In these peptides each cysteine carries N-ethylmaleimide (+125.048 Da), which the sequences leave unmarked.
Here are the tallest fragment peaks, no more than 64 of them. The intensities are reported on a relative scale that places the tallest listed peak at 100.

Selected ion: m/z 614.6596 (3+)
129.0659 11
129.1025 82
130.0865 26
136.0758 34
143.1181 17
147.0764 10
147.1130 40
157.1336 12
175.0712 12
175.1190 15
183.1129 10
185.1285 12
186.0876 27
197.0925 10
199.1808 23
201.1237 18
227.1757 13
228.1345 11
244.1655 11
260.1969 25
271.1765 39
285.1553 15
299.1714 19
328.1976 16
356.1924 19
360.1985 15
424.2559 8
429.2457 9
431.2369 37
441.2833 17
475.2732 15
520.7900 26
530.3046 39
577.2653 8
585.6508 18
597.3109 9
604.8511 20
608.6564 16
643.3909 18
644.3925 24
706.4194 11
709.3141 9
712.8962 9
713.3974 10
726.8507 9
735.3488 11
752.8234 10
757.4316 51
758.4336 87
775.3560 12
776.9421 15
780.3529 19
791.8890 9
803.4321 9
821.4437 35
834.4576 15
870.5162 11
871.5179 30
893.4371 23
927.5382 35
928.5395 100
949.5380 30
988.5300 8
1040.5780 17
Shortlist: {"SSDKYQAIKDTMTILK": 0.99}
Modified residues: none
Elemental formula: C80H136N20O27S
Theoretical neutral mass: 1840.9605 Da
Share of listed intensity explained: 36%
Bonds covered: 12 of 15
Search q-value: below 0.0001
Protein match: Hepatocyte growth factor-regulated tyrosine kinase substrate (Hrs, Q960X8)
Residues: 119-134
Organism: Drosophila melanogaster
Neutral mass: 1840.957 Da
Residues the ladder does not order: Y5-Q6, T11-T13
Ion assignments:
y(1)-H2O+ 129.10
y(1)+ 147.11
y(7)+ 821.44
Imm-Y 136.08
y(8)+ 949.54
y(1)-NH3+ 130.09
y(2)+ 260.20
b(8)+ 893.44
b(7)+ 780.35
y(15)+++ 585.65
int QAIK 441.28
precursor-H2O+++ 608.66
y(13)++ 776.94
y(14)++ 834.46
y(8)++ 475.27
b(2)+ 175.07
y(6)+ 706.42
b(13)++ 735.35
a(2)+ 147.08
y(12)++ isotope 713.40
y(7)-H2O+ 803.43
y(12)++ 712.90
b(6)+ 709.31
b(14)++ 791.89
Further peaks fit a co-eluting peptide: AGGLGINLVAANR [z=2] - b(2)+ 129.07, y(1)+ 175.12, b(3)+ 186.09, b(4)+ 299.17, b(5)+ 356.19, y(3)+ 360.20, y(4)+ 431.24, y(5)+ 530.30, y(6)+ 643.39, y(7)+ 757.43, y(8)+ 870.52, y(9)+ 927.54

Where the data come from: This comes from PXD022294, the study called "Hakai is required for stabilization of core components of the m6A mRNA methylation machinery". Sample: Drosophila melanogaster. Sample conditions: strain: S2R+; material: cells; genotype: control knockdown (lacZ dsRNA). Peptides were generated by digestion with trypsin. Recorded with HCD fragmentation (instrument: Q Exactive Plus).